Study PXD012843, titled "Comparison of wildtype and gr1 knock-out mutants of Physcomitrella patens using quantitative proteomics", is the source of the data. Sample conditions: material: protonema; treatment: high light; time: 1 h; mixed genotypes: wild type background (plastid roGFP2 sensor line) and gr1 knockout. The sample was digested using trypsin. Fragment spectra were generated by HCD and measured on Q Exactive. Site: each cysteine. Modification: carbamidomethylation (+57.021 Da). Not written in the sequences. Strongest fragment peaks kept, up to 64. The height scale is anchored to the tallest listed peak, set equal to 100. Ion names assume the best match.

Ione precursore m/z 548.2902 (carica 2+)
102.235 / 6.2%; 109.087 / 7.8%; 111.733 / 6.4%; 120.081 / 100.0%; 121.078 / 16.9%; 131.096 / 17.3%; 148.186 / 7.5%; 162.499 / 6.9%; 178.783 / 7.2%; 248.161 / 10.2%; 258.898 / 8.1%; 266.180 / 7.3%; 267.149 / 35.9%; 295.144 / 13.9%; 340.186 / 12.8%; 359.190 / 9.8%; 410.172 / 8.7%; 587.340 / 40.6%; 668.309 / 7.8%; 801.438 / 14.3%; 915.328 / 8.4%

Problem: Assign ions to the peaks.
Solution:
y2 +TK: 248.16
y5 +PLE: 587.34
y7 +DV: 801.44
b2 +FF: 295.14
b3 +D: 410.17
y3-H2O: 359.19
a2: 267.15
int PLE: 340.19
immonium F: 120.08

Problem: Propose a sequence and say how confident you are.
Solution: FFDVPLETK, almost certain, 98%